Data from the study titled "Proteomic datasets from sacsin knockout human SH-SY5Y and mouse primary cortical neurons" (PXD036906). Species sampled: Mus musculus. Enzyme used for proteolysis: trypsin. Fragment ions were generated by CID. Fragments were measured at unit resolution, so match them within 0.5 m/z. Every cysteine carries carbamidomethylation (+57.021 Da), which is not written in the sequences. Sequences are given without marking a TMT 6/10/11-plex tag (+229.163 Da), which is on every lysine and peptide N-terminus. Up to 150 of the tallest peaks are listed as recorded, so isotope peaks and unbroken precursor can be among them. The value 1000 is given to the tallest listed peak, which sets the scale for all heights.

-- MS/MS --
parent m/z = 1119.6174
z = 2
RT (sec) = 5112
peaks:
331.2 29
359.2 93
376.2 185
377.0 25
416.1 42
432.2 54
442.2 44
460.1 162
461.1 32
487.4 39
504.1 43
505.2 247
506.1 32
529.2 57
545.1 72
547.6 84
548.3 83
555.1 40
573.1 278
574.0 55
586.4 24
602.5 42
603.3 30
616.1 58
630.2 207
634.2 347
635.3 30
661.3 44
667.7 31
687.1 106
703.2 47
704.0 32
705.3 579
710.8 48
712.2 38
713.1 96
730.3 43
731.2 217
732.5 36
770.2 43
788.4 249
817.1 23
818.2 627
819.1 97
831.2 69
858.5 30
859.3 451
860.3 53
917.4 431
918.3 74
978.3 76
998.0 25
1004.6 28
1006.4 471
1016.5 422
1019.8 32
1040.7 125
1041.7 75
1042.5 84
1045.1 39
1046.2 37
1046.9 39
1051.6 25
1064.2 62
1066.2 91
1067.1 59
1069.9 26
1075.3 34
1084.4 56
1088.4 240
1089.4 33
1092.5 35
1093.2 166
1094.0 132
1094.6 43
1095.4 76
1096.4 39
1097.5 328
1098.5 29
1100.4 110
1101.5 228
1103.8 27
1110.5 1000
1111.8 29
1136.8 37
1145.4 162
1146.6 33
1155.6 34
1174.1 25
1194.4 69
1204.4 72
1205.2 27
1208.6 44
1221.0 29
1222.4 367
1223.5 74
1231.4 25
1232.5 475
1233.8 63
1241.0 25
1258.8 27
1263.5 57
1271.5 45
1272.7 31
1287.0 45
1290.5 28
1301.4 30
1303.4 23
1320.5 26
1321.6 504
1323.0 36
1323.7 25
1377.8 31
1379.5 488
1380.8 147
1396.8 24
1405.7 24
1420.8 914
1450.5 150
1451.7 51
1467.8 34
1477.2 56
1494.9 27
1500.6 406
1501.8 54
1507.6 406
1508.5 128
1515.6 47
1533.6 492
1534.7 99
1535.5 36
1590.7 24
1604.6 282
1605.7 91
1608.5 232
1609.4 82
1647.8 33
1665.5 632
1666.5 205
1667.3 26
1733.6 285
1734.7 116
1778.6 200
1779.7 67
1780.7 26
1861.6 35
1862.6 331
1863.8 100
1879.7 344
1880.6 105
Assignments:
y_1: 376.2
y_2: 505.2
y_3: 634.2
y_4: 705.3
y_5: 818.2
y_6: 917.4
y_7: 1016.5
y_8: 1145.4
y_9: 1232.5
y_10: 1379.5
y_11: 1450.5
y_12: 1507.6
y_13: 1608.5
y_14: 1665.5
y_15: 1778.6
y_16: 1879.7
b_2: 460.1
b_3: 573.1
b_4: 630.2
b_5: 731.2
b_6: 788.4
b_7: 859.3
b_8: 1006.4
b_9: 1093.2
b_10: 1222.4
b_11: 1321.6
b_12: 1420.8
b_13: 1533.6
b_14: 1604.6
b_15: 1733.6
b_16: 1862.6
y_3-H2O: 616.1
y_4-H2O: 687.1
y_13-H2O: 1590.7
y_14-H2O: 1647.8
b_3-H2O: 555.1
b_5-H2O: 713.1
b_6-H2O: 770.2
b_9-H2O: 1075.3
b_10-H2O: 1204.4
b_11-H2O: 1303.4
b_13-H2O: 1515.6
a_1: 331.2
a_2: 432.2
a_3: 545.1
a_5: 703.2
a_7: 831.2
b_1 or y_1-NH3: 359.2
prec-H2O²⁺: 1110.5
b_2 M+1: 461.1
y_2 M+1: 506.1
b_3 M+1: 574.0
y_3 M+1: 635.3
y_5 M+1: 819.1
b_7 M+1: 860.3
y_6 M+1: 918.3
b_9 M+1: 1094.0
y_8 M+1: 1146.6
b_10-H2O M+1: 1205.2
b_10 M+1: 1223.5
y_11 M+1: 1451.7
y_12 M+1: 1508.5
b_13 M+1: 1534.7
b_14 M+1: 1605.7
y_13 M+1: 1609.4
y_14 M+1: 1666.5
b_15 M+1: 1734.7
y_15 M+1: 1779.7
b_16 M+1: 1863.8
y_16 M+1: 1880.6
Best candidate: ETLGTGAFSEVVLAEEK (secure, 99%)
Modifications: only the fixed ones; Elemental formula: C94[13C]8H166N20[15N]2O33; Error: +0.3 ppm; Bond coverage: 16 of 16; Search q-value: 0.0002; Species: Mus musculus; Order taken from the database: none